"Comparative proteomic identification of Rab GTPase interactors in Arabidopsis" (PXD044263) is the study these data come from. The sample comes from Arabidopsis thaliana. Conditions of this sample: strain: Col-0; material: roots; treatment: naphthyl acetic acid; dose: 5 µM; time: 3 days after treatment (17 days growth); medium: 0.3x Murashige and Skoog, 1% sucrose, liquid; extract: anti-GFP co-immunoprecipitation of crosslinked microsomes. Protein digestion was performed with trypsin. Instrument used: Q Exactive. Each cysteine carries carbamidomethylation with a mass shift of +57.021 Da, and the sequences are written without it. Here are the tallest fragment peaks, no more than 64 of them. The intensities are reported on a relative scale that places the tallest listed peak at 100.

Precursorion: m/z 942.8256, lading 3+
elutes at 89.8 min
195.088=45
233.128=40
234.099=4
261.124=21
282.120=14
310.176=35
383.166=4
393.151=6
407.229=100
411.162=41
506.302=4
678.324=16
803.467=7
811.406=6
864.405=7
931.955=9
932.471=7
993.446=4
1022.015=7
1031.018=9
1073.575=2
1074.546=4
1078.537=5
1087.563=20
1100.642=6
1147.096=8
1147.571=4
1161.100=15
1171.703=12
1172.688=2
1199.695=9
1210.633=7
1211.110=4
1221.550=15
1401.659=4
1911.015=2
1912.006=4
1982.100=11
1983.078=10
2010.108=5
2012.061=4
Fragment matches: 310.18 y2 +YK; 407.23 y3 +P; 506.30 y4 +V; 803.47 y13++; 195.09 b2 +HG; 282.12 b3 +S; 411.16 b4 +E; 678.32 b7 +PGL; 864.41 b8 +W; 993.45 b9 +E; 1221.55 b11 +LD; 931.96 b16++; 1031.02 b18++ +PT; 1087.56 b19++ +L; 1161.10 b20++ +F; 1210.63 b21++ +V; 393.15 b4-H2O; 1022.02 b18-H2O++; 1078.54 b19-H2O++; 383.17 a4; 233.13 internal PY-CO; 261.12 internal PY
Ranked matches:
- HGSEPGLWELDLRPQFPTLFVPYK 99%
Modifications: none
Theoretical neutral mass: 2825.4541 Da
Share of listed intensity explained: 80%
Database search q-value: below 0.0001